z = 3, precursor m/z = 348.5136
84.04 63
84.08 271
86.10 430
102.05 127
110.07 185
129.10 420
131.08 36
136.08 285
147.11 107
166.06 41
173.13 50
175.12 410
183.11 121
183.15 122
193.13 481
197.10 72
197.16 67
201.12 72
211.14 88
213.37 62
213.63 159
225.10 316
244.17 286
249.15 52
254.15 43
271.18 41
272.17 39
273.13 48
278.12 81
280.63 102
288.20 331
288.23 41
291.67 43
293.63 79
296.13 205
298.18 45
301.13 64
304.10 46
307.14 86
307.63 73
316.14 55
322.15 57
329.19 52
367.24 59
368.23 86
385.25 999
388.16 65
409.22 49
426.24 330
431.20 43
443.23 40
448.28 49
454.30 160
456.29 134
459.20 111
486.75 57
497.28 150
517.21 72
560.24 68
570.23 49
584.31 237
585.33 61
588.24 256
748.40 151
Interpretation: ASHYEAPIR
Certainty: 99%
Modifications: none
Monoisotopic mass: 1042.5196 Da
Share of listed intensity explained: 62%
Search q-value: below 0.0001
Neutral mass: 1042.519 Da
Annotation: {"imm E-H2O": 84.04, "imm L/I": 86.10, "imm E": 102.05, "imm H": 110.07, "a2": 131.08, "imm Y": 136.08, "y1": 175.12, "PI-CO internal": 183.15, "y3^2+": 193.13, "SH-CO internal": 197.10, "PI internal": 211.14, "SH internal": 225.10, "y2-NH3": 271.18, "HY-CO internal": 273.13, "b3-H2O": 278.12, "y2": 288.20, "b3": 296.13, "HY internal": 301.13, "y3-H2O": 367.24, "y3-NH3": 368.23, "y3": 385.25, "SHY internal": 388.16, "a4": 431.20, "y7^2+": 443.23, "y4": 456.29, "b4": 459.20, "y8^2+": 486.75, "SHYE internal": 517.21, "a5": 560.24, "b5-H2O": 570.23, "y5": 585.33, "b5": 588.24, "y6": 748.40}

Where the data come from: Sample from Maribacter sp. MAR_2009_72. Sample conditions: strain: MAR_2009_72 (DSM 29384); material: cells; medium: HaHa_100V with 0.3 g/L casamino acids; treatment: galactose; dose: 2 g/L; time: harvest at OD600 0.25. The digestion used trypsin. Mass spectrometer Q Exactive HF, fragmentation HCD.